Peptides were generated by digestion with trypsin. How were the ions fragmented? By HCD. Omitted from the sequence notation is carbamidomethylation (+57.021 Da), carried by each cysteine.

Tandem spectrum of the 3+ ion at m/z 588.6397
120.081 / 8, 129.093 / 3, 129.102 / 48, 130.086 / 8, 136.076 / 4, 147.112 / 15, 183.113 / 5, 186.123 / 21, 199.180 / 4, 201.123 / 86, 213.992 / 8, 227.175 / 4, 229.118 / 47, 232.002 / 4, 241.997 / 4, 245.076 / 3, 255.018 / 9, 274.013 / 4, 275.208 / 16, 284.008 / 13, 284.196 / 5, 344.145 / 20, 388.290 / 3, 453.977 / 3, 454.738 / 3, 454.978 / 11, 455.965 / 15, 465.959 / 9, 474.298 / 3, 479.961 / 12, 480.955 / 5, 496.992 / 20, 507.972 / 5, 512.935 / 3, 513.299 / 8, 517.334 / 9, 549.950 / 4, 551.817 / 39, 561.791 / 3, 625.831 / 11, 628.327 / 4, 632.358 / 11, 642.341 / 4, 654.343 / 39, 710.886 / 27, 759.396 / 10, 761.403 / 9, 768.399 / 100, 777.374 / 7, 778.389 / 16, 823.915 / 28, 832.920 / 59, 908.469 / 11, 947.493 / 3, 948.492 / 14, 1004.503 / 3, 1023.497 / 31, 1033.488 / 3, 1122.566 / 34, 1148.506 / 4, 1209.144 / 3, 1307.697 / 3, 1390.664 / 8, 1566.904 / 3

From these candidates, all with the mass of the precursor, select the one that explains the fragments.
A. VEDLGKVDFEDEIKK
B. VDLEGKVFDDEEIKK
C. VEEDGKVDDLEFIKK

Answer: A
How many b and y ions match? 19 for A, 13 for B and 6 for C.

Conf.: 0.99
Peak labels: 120.081: immonium F, 129.102: y1-H2O+, 130.086: y1-NH3+, 147.112: y1+, 186.123: internal GK, 201.123: a2+, 229.118: b2+, 245.076: internal ED, 275.208: y2+, 344.145: b3+, 388.290: y3+, 454.738: y7++, 517.334: y4+, 561.791: y9++, 625.831: y10++, 632.358: y5+, 642.341: b6+, 654.343: y11++, 710.886: y12++, 759.396: y13-H2O++, 761.403: y6+, 768.399: y13++, 823.915: y14-H2O++, 832.920: y14++, 908.469: y7+, 1023.497: y8+, 1122.566: y9+